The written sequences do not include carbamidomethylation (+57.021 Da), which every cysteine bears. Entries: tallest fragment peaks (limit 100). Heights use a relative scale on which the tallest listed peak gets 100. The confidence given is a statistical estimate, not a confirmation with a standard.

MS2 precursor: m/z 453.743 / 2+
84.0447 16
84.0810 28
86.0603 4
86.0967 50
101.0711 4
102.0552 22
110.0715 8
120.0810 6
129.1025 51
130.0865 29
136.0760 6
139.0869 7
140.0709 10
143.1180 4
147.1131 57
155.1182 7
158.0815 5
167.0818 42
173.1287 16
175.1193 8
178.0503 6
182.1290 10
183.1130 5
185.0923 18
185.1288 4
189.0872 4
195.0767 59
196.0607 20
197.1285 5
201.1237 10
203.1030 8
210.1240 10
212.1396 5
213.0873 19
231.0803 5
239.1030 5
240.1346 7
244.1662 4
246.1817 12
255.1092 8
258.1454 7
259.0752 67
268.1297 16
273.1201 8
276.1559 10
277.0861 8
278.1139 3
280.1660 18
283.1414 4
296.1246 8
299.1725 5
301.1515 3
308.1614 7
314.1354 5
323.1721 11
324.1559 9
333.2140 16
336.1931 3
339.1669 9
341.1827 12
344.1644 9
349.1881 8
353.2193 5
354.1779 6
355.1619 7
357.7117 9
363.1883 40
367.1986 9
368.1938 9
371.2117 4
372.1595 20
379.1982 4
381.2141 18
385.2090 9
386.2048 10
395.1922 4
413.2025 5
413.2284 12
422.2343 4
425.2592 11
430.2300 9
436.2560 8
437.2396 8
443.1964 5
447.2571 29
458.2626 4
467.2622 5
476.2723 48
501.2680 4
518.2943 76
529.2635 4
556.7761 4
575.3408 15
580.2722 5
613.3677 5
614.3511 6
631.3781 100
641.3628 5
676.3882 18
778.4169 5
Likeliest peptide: (+42.01)-STLSIN(+0.98)TK
Reliability: almost certain, 99%
Not ruled out: none close
Modifications: acetylation on the N-terminus and deamidation on N6
Calculated monoisotopic mass: 905.4706 Da
Share of listed intensity explained: 27%
Ion assignments: 147.1131 y1; 129.1025 y1-H2O; 86.0967 imm. L/I; 476.2723 y4; 363.1883 y3; 130.0865 y1-NH3; 84.0810 imm. K-NH3; 102.0552 a1; 213.0873 b2-H2O; 676.3882 y6; 203.1030 a2; 413.2025 b4-H2O; 458.2626 y4-H2O

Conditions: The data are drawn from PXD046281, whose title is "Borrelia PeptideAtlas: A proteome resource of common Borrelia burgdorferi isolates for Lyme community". This sample is of Borreliella burgdorferi origin. Recorded for this sample: run type: fraction series; strain: B31-5A4; extract: total proteome, high pH reversed-phase fractionation; fraction: fraction 8.